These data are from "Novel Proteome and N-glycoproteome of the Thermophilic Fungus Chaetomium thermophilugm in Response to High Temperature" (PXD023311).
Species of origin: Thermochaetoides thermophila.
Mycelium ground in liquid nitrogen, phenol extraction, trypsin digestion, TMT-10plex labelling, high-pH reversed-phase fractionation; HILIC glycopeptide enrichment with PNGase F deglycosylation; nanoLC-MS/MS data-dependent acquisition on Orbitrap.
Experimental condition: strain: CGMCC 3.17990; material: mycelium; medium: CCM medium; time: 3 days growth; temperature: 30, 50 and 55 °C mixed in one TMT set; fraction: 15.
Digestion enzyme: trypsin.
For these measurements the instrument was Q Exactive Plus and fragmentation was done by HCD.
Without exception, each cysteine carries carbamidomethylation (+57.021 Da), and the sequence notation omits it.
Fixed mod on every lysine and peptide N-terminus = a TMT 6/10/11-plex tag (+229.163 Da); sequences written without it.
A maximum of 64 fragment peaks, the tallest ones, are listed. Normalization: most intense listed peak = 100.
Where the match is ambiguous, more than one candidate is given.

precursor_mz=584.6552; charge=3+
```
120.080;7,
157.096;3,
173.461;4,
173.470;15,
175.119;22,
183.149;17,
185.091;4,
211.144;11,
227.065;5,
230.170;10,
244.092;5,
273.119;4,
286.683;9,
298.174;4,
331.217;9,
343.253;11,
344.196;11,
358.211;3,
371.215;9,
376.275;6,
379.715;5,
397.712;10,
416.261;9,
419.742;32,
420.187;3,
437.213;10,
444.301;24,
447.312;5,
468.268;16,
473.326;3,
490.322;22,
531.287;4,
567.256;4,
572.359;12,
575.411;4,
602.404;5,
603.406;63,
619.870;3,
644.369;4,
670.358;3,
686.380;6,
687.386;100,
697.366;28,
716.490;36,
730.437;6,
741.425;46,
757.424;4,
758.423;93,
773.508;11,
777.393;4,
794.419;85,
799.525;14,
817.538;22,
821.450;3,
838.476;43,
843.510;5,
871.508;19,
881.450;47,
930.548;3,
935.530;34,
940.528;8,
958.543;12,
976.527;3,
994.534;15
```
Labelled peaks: 687.386 is b4+, 758.423 is b5+, 794.419 is y6+, 881.450 is y7+, 697.366 is y5+, 444.301 is b2+, 175.119 is y1+, 871.508 is b6+, 183.149 is internal PL-CO, 994.534 is y8+, 958.543 is b7+, 572.359 is b3+, 211.144 is internal PL, 397.712 is y6++, 230.170 is tag ion, 437.213 is y3+, 331.217 is b1+, 940.528 is b7-H2O+, 120.080 is imm(F), 244.092 is internal QD, 843.510 is a6+, 777.393 is y6-NH3+, 273.119 is y2-NH3+, 185.091 is internal SP, 298.174 is internal LSP, 567.256 is y4-NH3+, 930.548 is a7+, 670.358 is b4-NH3+, 976.527 is y8-H2O+, 358.211 is internal PLF, 420.187 is y3-NH3+, 157.096 is internal SP-CO
Leading candidate: TIQDALSPLFFDR
Match confidence: confident
Formula: C78[13C]4H127N18[15N]O23
Theoretical neutral mass: 1750.9457 Da
Intensity explained: 56%
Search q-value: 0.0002
Precursor neutral mass: 1750.944 Da
Residues whose order the peaks leave open: L9-F10, F11-D12
Probably co-isolated: IFLITPPPLDQIR/3 at m/z 584.69, with 416.261 is y3+, 490.322 is b2+, 531.287 is y4+, 603.406 is b3+, 644.369 is y5+, 716.490 is b4+, 741.425 is y6+, 817.538 is b5+, 838.476 is y7+, 935.530 is y8+